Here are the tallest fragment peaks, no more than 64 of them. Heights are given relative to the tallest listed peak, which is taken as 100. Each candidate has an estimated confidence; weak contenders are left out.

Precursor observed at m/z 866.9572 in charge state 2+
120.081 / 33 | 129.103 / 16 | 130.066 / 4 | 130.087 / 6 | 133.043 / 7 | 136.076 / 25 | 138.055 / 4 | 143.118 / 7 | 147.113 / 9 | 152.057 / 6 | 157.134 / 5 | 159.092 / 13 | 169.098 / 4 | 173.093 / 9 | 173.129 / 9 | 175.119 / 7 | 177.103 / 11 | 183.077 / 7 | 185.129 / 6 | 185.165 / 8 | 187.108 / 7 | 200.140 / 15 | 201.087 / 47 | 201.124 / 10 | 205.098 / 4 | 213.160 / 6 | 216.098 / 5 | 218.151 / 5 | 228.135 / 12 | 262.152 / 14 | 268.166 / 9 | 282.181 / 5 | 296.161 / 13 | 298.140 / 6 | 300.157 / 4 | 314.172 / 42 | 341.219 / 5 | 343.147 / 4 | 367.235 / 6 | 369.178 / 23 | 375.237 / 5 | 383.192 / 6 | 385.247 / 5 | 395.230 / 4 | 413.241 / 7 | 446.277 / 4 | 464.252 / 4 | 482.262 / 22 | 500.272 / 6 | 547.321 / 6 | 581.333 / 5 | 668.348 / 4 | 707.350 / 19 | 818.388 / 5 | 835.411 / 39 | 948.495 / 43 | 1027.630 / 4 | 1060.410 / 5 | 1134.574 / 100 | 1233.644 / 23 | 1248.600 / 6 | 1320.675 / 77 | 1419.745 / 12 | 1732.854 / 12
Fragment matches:
133.043: Imm-C(cam)
157.134: int. AL-CO
159.092: Imm-W
169.098: int. VS-H2O
173.093: a2
173.129: int. IS-CO
175.119: y1
183.077: b2-H2O
185.129: int. AL
185.165: int. LV-CO
187.108: int. VS
201.087: b2
201.124: int. IS
213.160: int. LV
262.152: y2
296.161: b3-H2O
314.172: b3
375.237: y3
385.247: a4
395.230: b4-H2O
413.241: b4
446.277: y4
482.262: b5-H2O
500.272: b5
547.321: y5
581.333: b6-H2O
707.350: y6
818.388: y7-NH3
835.411: y7
948.495: y8
1134.574: y9
1233.644: y10
1320.675: y11
1419.745: y12
Call: EALVSVWLQC[Carbamidomethyl]TAISR
Chance of being right: 99%
Calculated monoisotopic mass: 1731.8978 Da
Mass error: +1.2 ppm
Backbone bonds with an ion: 13 of 14
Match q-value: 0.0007
Protein: Carboxypeptidase E (Cpe, Q00493)
Species: Mus musculus
Residues whose order the peaks leave open: E1-A2

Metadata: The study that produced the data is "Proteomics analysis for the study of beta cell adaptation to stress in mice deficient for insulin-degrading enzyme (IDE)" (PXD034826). Taxon: Mus musculus. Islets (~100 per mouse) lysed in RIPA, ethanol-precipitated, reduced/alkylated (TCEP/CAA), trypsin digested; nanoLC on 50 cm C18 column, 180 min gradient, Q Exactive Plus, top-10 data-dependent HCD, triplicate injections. Experimental condition: strain: NOD; material: pancreatic islets. Proteins were cut into peptides with trypsin. Where isotope peaks gave a fragment's charge, it was converted to its singly charged m/z.